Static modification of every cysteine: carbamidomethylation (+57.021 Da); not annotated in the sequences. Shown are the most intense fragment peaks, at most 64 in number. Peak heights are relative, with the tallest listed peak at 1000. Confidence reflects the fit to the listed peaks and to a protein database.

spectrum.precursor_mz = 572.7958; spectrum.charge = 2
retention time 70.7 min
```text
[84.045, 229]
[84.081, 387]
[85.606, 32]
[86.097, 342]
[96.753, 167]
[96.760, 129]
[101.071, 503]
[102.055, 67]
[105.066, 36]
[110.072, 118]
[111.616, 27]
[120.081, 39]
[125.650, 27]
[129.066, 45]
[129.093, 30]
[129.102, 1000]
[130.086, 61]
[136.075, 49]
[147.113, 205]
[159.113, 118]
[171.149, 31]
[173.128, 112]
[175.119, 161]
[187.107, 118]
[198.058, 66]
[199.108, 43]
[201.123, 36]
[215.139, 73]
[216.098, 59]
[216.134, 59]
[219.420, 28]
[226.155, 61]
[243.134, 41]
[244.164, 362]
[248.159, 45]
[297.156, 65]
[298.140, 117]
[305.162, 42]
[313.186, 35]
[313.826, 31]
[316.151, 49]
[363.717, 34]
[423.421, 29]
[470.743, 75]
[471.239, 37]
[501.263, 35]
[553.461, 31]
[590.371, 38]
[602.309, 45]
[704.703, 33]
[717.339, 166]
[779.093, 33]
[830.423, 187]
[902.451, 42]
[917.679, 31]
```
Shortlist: {"VSQLDTDAAPK": 0.99}
Monoisotopic mass: 1143.5772 Da
Precursor error: -0.1 ppm
Source protein: Casein kinase substrate phosphoprotein PP28 domain-containing protein (TRIADDRAFT_53641, B3RPS0)
Residues: 78-88
Order not shown by the fragments: V1-S2, D7-A9
Ion assignments: y1 (147.113); y2 (244.164); y5 (501.263); y6 (602.309); y7 (717.339); y8 (830.423); b2 (187.107); y1-H2O (129.102); y1-NH3 (130.086); y2-H2O (226.155); y9-H2O++ (470.743); y9-NH3++ (471.239); b3-H2O (297.156); b3-NH3 (298.140); a2 (159.113); Q-NH3 immonium (84.045); K-NH3 immonium (84.081); L/I immonium (86.097); Q immonium (101.071)

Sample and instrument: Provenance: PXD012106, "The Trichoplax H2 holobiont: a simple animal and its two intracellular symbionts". Derived from Trichoplax sp. H2. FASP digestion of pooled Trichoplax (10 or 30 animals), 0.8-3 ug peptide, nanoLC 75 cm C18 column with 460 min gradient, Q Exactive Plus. The sample: material: whole animals. Proteins were cut into peptides with trypsin. Precursors were fragmented using HCD.